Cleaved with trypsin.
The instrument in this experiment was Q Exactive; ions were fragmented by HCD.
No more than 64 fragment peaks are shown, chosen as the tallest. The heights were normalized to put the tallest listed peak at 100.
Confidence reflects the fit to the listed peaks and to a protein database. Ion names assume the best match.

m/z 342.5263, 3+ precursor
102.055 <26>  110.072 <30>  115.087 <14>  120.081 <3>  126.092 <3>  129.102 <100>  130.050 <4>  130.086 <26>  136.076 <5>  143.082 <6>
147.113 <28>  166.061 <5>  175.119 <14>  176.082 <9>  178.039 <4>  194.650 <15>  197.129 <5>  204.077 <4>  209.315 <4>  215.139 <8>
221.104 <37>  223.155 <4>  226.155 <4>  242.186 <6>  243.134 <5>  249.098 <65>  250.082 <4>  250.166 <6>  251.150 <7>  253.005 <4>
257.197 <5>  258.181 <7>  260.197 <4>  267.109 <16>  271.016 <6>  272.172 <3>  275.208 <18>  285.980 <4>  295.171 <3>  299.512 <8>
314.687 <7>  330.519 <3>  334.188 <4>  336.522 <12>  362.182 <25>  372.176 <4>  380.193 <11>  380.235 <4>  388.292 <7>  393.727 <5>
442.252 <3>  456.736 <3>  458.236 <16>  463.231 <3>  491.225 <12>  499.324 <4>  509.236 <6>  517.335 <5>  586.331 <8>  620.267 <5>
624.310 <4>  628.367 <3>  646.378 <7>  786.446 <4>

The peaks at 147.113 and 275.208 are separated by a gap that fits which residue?
Between the peaks lies a gap of 128.095, matching lysine (K), for which the residue mass is 128.095.

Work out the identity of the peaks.
147.113 y1 +K, 275.208 y2 +K, 388.292 y3 +L, 194.650 y3++, 517.335 y4 +E, 646.378 y5 +E, 380.235 y6++ +L, 299.512 y7+++ +H, 267.109 b2 +EH, 380.193 b3 +L, 509.236 b4 +E, 129.102 y1-H2O, 130.086 y1-NH3, 257.197 y2-H2O, 258.181 y2-NH3, 499.324 y4-H2O, 250.166 y4-H2O++, 628.367 y5-H2O, 314.687 y5-H2O++, 249.098 b2-H2O, 362.182 b3-H2O, 491.225 b4-H2O, 620.267 b5-H2O, 102.055 a1, 336.522 precursor-H2O+++, 215.139 internal LE-CO, 223.155 internal HL-CO, 242.186 internal LK, 243.134 internal LE, 251.150 internal HL, 372.176 internal LEE, 110.072 immonium H

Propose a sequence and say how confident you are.
EHLEELKK
ID confidence: confident, 99%